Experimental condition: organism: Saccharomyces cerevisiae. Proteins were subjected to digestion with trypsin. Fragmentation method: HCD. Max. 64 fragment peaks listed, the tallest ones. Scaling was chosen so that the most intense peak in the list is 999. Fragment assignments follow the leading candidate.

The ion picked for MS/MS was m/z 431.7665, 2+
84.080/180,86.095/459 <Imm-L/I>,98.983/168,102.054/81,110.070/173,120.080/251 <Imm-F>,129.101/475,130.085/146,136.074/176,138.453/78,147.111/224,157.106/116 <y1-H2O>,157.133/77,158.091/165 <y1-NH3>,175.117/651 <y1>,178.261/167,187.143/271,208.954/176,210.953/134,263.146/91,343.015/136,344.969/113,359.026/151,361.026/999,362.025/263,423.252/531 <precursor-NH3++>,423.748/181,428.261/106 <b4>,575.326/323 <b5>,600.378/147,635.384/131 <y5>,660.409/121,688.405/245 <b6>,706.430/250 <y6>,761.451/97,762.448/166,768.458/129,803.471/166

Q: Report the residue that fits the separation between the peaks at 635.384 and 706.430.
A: Peak-to-peak difference 71.046; matches alanine (A), residue mass 71.037.

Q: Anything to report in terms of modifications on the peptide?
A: No, there is none to report.

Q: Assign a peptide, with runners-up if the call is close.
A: RASLFLR, probability 95%

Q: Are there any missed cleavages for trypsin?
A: The number of missed sites is 1: after R1.

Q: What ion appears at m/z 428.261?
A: m/z 428.261 = b4; the first 4 residues (RASL), charge 1+.